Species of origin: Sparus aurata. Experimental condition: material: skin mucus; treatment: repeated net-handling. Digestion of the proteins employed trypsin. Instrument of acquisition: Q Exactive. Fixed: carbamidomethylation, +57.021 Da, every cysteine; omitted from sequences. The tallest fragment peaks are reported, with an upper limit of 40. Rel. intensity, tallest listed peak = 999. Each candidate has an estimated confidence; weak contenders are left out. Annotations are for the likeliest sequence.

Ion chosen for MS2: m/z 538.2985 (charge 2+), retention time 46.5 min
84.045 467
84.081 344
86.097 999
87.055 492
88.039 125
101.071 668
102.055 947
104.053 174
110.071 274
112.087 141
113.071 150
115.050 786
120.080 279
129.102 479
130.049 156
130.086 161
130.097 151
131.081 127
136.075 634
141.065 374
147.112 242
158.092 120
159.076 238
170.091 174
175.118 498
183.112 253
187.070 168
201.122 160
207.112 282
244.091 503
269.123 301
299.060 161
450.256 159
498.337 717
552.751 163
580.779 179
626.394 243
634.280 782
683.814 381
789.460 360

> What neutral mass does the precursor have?
1074.582 Da, from (m/z − 1.00728) × 2.

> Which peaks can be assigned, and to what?
y1 +R = 175.118; y4 +PIL = 498.337; y5 +Q = 626.394; y6 +Y = 789.460; b2 +GT = 159.076; y1-NH3 = 158.092; b2-H2O = 141.065; b3-H2O = 269.123; a2 = 131.081; immonium Q-NH3 = 84.045; immonium L/I = 86.097; immonium Q = 101.071; immonium R-NH3 = 112.087; immonium Y = 136.075

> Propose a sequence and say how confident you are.
GTQYQPILR (0.99)

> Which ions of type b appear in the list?
b2.

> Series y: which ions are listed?
y1, y4, y5 and y6.

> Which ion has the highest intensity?
m/z 86.097 is identified as immonium L/I, representing the immonium ion of leucine or isoleucine.